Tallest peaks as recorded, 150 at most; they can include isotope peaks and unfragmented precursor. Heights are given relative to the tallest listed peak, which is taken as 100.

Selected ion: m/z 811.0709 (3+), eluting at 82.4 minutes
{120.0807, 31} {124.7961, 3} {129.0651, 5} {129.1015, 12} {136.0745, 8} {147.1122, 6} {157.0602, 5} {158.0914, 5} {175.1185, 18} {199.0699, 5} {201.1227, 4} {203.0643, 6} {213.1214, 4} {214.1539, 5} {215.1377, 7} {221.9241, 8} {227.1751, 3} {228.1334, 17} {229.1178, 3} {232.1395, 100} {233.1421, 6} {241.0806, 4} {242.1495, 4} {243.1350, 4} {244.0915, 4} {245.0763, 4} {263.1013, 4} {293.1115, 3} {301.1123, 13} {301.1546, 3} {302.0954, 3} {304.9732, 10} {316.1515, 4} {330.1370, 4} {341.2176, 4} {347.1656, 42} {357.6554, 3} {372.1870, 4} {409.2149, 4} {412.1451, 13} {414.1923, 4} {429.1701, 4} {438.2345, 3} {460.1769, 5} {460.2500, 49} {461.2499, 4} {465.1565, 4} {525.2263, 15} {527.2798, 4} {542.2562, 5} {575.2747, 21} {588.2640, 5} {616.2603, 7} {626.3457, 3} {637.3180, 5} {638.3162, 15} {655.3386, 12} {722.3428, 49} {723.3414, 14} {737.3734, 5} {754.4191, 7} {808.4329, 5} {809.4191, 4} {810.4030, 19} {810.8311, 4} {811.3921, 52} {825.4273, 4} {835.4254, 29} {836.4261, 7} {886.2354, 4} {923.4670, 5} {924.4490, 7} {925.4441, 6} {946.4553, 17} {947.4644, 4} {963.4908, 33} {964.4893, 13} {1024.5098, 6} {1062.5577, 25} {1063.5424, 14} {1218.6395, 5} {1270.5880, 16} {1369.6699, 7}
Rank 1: QDGQLLVAGSEDGVVQLFDIN[+0.9840]GR (near certain)
PTMs: deamidation on N21 | Monoisotopic mass: 2430.2027 Da | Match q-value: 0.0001 | Protein match: U3 small nucleolar RNA-associated protein 15 homolog (Utp15, Q8C7V3) | Order taken from the database: Q1-D2, A8-D12
Interpreted peaks: 120.0807 is imm. F | 129.0651 is int AG | 158.0914 is y1-NH3+ | 175.1185 is y1+ | 201.1227 is int DI-CO | 214.1539 is int QL-CO | 227.1751 is int LL | 228.1334 is int VQ | 229.1178 is int DI | 232.1395 is y2+ | 233.1421 is y2+ isotope | 242.1495 is int QL | 244.0915 is b2+ | 245.0763 is int ED | 263.1013 is int FD | 301.1123 is b3+ | 302.0954 is int EDG | 330.1370 is y3-NH3+ | 341.2176 is int VQL | 347.1656 is y3+ | 409.2149 is y7-H2O++ | 412.1451 is b4-NH3+ | 429.1701 is b4+ | 460.2500 is y4+ | 461.2499 is y4+ isotope | 525.2263 is b5-NH3+ | 542.2562 is b5+ | 575.2747 is y5+ | 637.3180 is b6-H2O+ | 638.3162 is b6-NH3+ | 655.3386 is b6+ | 722.3428 is y6+ | 723.3414 is y6+ isotope | 737.3734 is b7-NH3+ | 754.4191 is b7+ | 835.4254 is y7+ | 836.4261 is y7+ isotope | 946.4553 is y8-NH3+ | 947.4644 is y8-NH3+ isotope | 963.4908 is y8+ | 964.4893 is y8+ isotope | 1062.5577 is y9+ | 1218.6395 is y11+ | 1270.5880 is b13+ | 1369.6699 is b14+

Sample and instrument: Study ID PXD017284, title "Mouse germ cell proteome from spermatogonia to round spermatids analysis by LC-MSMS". Species: Mus musculus. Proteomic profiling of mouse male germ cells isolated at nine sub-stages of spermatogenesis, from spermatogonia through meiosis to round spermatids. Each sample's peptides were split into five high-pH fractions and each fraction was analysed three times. Sample details: material: male germ cells; fraction: fraction 1. Proteins were proteolysed with trypsin. Fragmentation: HCD; instrument: Q Exactive HF.